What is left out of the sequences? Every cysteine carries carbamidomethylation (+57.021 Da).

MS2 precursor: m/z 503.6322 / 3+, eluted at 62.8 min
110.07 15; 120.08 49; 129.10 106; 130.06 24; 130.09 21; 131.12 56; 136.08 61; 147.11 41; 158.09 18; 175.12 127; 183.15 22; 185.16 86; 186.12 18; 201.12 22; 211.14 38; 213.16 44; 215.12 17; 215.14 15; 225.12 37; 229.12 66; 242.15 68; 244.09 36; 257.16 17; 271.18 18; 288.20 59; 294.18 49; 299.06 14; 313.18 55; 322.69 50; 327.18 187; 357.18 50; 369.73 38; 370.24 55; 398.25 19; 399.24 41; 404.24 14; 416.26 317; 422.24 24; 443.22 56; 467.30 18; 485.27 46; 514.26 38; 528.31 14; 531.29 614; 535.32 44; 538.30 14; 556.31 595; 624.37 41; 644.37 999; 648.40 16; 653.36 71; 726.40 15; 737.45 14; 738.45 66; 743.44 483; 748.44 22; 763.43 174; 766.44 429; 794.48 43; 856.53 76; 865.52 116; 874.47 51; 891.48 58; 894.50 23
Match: AGKIDAPLVLDQLR - firm, 99%
Monoisotopic mass: 1507.8722 Da; Intensity explained: 81%; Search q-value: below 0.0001; Precursor neutral mass: 1507.875 Da; Order not shown by the fragments: A1-K3, I4-D5
Matched peaks:
y1+ +R	175.12
y2+ +L	288.20
y3+ +Q	416.26
y4+ +D	531.29
y5+ +L	644.37
y5++	322.69
y6+ +V	743.44
y7+ +L	856.53
b3+ +AGK	257.16
b5+ +ID	485.27
b6+ +A	556.31
b7+ +P	653.36
b7++	327.18
b8+ +L	766.44
b9+ +V	865.52
y1-NH3+	158.09
y2-NH3+	271.18
y3-H2O+	398.25
y3-NH3+	399.24
y4-NH3+	514.26
b3-H2O++	120.08
b6-H2O+	538.30
b8-H2O+	748.44
a6+	528.31
a8+	738.45
internal PL-CO	183.15
internal LV-CO	185.16
internal GK	186.12
internal ID-CO	201.12
internal PL	211.14
internal LV	213.16
internal ID	229.12
internal QL	242.15
internal DQ	244.09
internal LDQ	357.18

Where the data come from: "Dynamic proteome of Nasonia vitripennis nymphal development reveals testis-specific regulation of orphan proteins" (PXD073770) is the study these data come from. The sample is from Nasonia vitripennis. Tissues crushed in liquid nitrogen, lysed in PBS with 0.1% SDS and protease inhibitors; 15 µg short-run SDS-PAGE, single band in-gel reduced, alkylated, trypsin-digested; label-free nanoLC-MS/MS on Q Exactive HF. The digest was prepared with trypsin. Note that the instrument was Q Exactive HF.